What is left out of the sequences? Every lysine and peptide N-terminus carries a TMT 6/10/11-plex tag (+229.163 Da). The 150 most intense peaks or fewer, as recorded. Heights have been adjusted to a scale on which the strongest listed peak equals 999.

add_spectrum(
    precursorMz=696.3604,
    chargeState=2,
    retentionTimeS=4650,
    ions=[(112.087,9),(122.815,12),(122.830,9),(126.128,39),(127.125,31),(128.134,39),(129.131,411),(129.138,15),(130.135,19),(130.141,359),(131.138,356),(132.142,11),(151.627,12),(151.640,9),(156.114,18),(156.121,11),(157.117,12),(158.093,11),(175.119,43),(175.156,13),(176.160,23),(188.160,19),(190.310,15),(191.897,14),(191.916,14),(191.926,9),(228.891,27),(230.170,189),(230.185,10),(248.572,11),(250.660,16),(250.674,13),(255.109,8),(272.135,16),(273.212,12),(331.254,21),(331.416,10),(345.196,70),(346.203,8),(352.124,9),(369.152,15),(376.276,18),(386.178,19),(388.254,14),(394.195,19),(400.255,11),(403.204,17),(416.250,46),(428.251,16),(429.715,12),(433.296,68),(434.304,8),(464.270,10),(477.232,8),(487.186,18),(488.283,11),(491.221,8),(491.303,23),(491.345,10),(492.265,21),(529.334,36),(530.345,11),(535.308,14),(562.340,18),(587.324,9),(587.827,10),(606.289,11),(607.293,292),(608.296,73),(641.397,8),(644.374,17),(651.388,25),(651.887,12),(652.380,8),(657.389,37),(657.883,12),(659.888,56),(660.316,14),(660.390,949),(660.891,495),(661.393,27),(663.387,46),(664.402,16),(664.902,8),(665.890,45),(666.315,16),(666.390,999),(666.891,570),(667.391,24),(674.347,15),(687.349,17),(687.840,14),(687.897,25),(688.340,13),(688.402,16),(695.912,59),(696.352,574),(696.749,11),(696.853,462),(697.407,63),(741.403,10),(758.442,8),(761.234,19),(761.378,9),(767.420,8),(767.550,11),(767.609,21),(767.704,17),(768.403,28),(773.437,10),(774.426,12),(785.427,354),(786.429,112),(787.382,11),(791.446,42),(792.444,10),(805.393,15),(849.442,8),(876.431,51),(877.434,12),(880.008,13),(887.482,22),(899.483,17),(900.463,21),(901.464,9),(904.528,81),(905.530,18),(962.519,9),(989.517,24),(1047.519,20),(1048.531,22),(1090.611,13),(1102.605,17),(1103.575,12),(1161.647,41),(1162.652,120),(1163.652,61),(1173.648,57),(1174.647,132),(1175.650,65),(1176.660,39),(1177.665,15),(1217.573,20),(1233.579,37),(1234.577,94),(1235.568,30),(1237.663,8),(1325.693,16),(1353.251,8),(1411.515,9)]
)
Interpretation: DFDPTAINNR (0.99)
Molecular formula: C57[13C]4H95N16[15N]O20; Theoretical neutral mass: 1390.7044 Da; Precursor error: +1.3 ppm; Matched intensity: 30%; Observed mass: 1390.706 Da; Order not fixed by the main ion series: P4-T5
Annotation:
y1 175.119
y3 403.204
y5 587.324
y7 785.427
y8 900.463
y9 1047.519
b1 345.196
b2 492.265
b3 607.293
b5 805.393
b6 876.431
b7 989.517
y1-NH3 158.093
y2-NH3 272.135
y3-NH3 386.178
y7-H2O 767.420
y7-NH3 768.403
b5-H2O 787.382
a2 464.270
parent-H2O++ 687.349
parent-NH3++ 687.840
imm. R-NH3 112.087
intact tag 230.170
tag reporter 126.128
tag reporter 127.125
tag reporter 128.134
tag reporter 129.131
tag reporter 129.138
tag reporter 130.135
tag reporter 130.141
tag reporter 131.138
tag reporter isotope 132.142
b1 isotope 346.203
b3 isotope 608.296
parent-NH3++ isotope 688.340
y7 isotope 786.429
b6 isotope 877.434
y8 isotope 901.464
y9 isotope 1048.531

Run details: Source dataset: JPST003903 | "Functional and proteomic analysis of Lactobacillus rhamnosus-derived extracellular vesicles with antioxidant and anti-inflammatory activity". The specimen is from Lacticaseibacillus rhamnosus. Recorded for this sample: strain: BS-Pro-8 (KCTC 15876BP); material: bacterial vesicles (extracellular vesicles and cell-derived vesicles, pooled); method: TMT 6-plex, nano-LC C18, Orbitrap Exploris 480; tmt channels: extracellular vesicles and cell-derived vesicles. Proteins were proteolysed with trypsin. Ions fragmented via HCD.